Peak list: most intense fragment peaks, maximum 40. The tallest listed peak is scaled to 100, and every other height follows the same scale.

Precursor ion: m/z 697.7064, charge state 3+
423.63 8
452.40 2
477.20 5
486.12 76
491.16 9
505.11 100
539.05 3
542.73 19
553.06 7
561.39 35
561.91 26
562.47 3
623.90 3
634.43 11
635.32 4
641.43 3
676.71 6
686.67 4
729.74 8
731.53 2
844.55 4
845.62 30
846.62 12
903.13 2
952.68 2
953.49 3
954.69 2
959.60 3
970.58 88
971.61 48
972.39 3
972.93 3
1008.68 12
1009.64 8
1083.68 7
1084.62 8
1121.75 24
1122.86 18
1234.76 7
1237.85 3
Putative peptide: (tmtpro)-ITDPNYLPNEQDVLR
Conf.: highly likely
Modified residues: a TMTpro tag on the N-terminus
Elemental formula: C86[13C]7H148N22[15N]2O30
Matched intensity: 81%
Backbone bonds with an ion: 5 of 14
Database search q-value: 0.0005
Organism: Mus musculus
Order taken from the database: I1-D3, P8-R15
Labelled peaks: 486.12 is y(8)++; 505.11 is b(6)++; 542.73 is y(9)++; 561.39 is b(7)++; 623.90 is y(10)++; 634.43 is b(3)+; 635.32 is b(3)+ iso1; 729.74 is y(12)++; 731.53 is b(4)+; 845.62 is b(5)+; 846.62 is b(5)+ iso1; 952.68 is y(8)-H2O+; 970.58 is y(8)+; 971.61 is y(8)+ iso1; 1008.68 is b(6)+; 1009.64 is b(6)+ iso1; 1083.68 is y(9)+; 1121.75 is b(7)+; 1122.86 is b(7)+ iso1

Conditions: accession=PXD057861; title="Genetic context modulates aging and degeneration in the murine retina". Sample species: Mus musculus. Cleaved with trypsin. Acquisition details: instrument Orbitrap Eclipse, fragmentation CID. MS2 resolution: low (0.5 m/z tolerance).